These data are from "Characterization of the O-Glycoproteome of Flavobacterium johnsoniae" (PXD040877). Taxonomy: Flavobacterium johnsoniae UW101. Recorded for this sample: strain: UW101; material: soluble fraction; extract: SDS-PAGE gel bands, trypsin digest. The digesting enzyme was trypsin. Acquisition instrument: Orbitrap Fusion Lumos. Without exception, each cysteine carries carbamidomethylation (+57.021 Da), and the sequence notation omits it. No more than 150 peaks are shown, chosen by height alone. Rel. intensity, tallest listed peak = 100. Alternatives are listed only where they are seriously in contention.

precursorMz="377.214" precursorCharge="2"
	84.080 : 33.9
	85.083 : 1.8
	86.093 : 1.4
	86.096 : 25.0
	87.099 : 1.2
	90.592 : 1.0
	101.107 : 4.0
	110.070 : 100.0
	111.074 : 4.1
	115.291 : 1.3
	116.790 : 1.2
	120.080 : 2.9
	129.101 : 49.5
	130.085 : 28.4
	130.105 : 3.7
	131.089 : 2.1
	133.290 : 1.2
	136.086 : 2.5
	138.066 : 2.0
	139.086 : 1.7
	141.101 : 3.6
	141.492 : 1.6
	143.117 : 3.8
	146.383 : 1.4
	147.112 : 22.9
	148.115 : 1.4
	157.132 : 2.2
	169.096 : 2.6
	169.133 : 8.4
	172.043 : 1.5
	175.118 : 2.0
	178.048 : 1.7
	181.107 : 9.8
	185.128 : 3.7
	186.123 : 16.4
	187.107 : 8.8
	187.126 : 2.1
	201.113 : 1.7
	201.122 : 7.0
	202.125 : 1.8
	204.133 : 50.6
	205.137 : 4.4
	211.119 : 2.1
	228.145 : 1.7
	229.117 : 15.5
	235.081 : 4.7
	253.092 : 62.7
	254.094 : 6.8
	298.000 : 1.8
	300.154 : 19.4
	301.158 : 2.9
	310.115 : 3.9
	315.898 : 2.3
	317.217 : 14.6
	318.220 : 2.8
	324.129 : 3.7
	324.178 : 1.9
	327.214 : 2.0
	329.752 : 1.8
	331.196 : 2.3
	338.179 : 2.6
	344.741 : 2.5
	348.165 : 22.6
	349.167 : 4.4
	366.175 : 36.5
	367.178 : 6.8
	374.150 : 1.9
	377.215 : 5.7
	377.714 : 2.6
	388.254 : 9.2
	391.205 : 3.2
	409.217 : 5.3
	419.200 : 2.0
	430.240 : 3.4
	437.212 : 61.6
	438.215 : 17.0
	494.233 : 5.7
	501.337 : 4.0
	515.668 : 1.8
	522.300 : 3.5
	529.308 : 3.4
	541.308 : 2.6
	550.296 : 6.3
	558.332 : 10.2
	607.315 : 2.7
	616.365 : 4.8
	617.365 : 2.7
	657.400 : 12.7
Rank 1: HDIAIGK, probability 99%
Modified residues: none | Formula: C33H56N10O10 | Calculated mass: 752.4181 Da | Intensity explained: 85% | Bonds covered: 6 of 6 | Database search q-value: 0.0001 | From protein: Patatin (Fjoh_2927, A5FFS8) | Protein positions: 240-246 | Organism: Flavobacterium johnsoniae | Measured neutral mass: 752.413 Da | Order taken from the database: none
Peak identities:
| m/z | ion |
|---|---|
| 147.112 | y1 |
| 204.133 | y2 |
| 317.217 | y3 |
| 388.254 | y4 |
| 501.337 | y5 |
| 616.365 | y6 |
| 253.092 | b2 |
| 366.175 | b3 |
| 437.212 | b4 |
| 550.296 | b5 |
| 607.315 | b6 |
| 129.101 | y1-H2O |
| 130.085 | y1-NH3 |
| 186.123 | y2-H2O |
| 187.107 | y2-NH3 |
| 235.081 | b2-H2O |
| 348.165 | b3-H2O |
| 419.200 | b4-H2O |
| 338.179 | a3 |
| 409.217 | a4 |
| 522.300 | a5 |
| 377.215 | precursor²⁺ |
| 157.132 | int(IA-CO) |
| 185.128 | int(IA) |
| 201.122 | int(DI-CO) |
| 229.117 | int(DI) |
| 300.154 | int(DIA) |
| 84.080 | K-NH3 immonium |
| 86.096 | L/I immonium |
| 101.107 | K immonium |
| 110.070 | H immonium |
| 85.083 | K-NH3 immonium+i |
| 87.099 | L/I immonium+i |
| 111.074 | H immonium+i |
| 130.105 | y1-H2O+i |
| 131.089 | y1-NH3+i |
| 148.115 | y1+i |
| 187.126 | y2-H2O+i |
| 202.125 | int(DI-CO)+i |
| 205.137 | y2+i |
| 254.094 | b2+i |
| 301.158 | int(DIA)+i |
| 318.220 | y3+i |
| 349.167 | b3-H2O+i |
| 367.178 | b3+i |
| 377.714 | precursor²⁺+i |
| 438.215 | b4+i |
| 617.365 | y6+i |